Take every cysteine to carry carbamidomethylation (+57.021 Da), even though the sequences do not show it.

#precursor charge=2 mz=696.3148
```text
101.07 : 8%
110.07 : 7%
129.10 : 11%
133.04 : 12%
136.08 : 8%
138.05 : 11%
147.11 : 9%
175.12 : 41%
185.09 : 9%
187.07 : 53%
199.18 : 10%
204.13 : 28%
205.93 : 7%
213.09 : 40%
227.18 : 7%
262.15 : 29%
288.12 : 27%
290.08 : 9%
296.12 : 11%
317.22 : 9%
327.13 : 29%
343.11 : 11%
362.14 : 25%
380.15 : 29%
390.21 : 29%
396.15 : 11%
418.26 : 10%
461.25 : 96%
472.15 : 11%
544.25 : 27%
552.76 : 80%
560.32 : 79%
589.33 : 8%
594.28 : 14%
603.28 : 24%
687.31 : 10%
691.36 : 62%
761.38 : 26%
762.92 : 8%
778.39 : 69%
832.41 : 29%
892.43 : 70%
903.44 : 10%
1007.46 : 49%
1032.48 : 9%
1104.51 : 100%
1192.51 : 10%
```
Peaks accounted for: 101.07 -> Imm-Q, 175.12 -> y1, 185.09 -> int. PD-CO, 187.07 -> b2, 213.09 -> int. PD, 262.15 -> y2, 288.12 -> b3, 327.13 -> int. PDN, 390.21 -> y3, 461.25 -> y4, 544.25 -> y10-NH3++, 552.76 -> y10++, 560.32 -> y5, 594.28 -> y11-H2O++, 603.28 -> y11++, 687.31 -> p-H2O++, 691.36 -> y6, 778.39 -> y7, 892.43 -> y8, 1007.46 -> y9, 1104.51 -> y10
First choice: ADTPDNSMVAQSR
Certainty: 99%
PTMs: none | Calculated mass: 1390.6147 Da | Mass error: +0.3 ppm | Matched intensity: 74%

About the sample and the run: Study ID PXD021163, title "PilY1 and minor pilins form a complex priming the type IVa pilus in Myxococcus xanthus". The specimen is from Myxococcus xanthus DK 1622. Conditions of this sample: strain: DK1622 derivative. enzyme=trypsin. The mass spectrometer was Q Exactive.